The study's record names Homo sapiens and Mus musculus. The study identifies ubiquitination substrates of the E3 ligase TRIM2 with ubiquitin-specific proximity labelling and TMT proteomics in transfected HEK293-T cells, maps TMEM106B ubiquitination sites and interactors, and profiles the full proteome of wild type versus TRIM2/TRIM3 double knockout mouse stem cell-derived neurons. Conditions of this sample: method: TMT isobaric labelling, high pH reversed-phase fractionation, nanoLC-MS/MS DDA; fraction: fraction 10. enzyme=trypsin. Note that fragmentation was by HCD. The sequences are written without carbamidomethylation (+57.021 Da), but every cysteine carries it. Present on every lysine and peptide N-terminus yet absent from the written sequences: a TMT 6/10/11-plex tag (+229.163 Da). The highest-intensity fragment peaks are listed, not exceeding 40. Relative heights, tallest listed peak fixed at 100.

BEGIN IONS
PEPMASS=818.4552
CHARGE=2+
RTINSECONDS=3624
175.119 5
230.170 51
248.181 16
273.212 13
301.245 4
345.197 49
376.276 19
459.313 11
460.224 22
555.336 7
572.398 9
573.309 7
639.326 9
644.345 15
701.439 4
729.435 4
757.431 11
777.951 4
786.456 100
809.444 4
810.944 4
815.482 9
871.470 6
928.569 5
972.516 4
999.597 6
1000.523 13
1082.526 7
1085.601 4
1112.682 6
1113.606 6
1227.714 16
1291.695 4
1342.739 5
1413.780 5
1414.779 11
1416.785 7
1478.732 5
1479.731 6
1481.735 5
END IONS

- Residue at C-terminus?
  K, lysine.

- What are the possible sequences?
  N[Deamidated]DIAINELM[Oxidation]K (99%)

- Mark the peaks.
  m/z 786.456: parent-CH4SO^2
m/z 230.170: tag ion
m/z 345.197: b1
m/z 460.224: b2
m/z 376.276: y1
m/z 1227.714: y9-CH4SO
m/z 644.345: b4
m/z 1000.523: b7
m/z 459.313: y2-CH4SO
m/z 757.431: b5
m/z 572.398: y3-CH4SO
m/z 815.482: y5-CH4SO
m/z 573.309: b3
m/z 871.470: b6
m/z 999.597: y7-CH4SO
m/z 1112.682: y8-CH4SO
m/z 1113.606: b8
m/z 928.569: y6-CH4SO
m/z 1085.601: a8
m/z 729.435: a5
m/z 972.516: a7
m/z 809.444: parent-H2O^2
m/z 701.439: y4-CH4SO

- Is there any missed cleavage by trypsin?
  Zero missed sites.

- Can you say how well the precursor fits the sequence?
  The m/z should be 818.4550 in theory, so the error is +0.2 ppm.